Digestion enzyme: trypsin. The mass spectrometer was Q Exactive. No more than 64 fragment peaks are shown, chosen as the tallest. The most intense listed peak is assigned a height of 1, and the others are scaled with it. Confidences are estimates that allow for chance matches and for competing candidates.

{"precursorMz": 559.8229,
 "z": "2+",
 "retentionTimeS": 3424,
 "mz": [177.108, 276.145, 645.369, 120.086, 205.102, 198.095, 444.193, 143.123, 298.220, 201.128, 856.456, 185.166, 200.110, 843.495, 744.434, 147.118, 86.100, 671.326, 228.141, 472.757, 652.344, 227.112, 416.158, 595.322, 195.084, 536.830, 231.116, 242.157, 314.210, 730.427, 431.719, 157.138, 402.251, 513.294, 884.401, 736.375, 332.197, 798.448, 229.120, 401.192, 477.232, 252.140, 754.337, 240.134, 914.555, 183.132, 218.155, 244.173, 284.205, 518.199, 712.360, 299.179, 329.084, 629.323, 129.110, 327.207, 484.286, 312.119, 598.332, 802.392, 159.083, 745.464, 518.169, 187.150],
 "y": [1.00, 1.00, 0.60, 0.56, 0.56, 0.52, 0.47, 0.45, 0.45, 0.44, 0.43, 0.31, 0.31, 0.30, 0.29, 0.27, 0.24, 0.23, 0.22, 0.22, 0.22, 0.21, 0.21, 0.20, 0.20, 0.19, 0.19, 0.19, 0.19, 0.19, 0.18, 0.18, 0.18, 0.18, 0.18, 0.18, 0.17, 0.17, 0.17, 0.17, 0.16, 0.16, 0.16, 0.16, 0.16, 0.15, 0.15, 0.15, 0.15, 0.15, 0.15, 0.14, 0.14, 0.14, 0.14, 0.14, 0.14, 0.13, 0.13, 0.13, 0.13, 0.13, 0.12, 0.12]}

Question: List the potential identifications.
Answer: GFAVVAQEVAK
ID confidence: confident

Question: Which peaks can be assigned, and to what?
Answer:
  120.09 imm. F
  147.12 y1
  177.11 a2
  201.13 y2-17
  205.10 b2
  218.16 y2
  276.15 b3
  299.18 internal-VAQ
  645.37 y6
  744.43 y7
  802.39 b8
  843.50 y8
  914.56 y9

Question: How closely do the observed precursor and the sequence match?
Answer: Error in ppm: +16.2 (calculated m/z 559.8139).

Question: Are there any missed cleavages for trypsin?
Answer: The peptide contains none.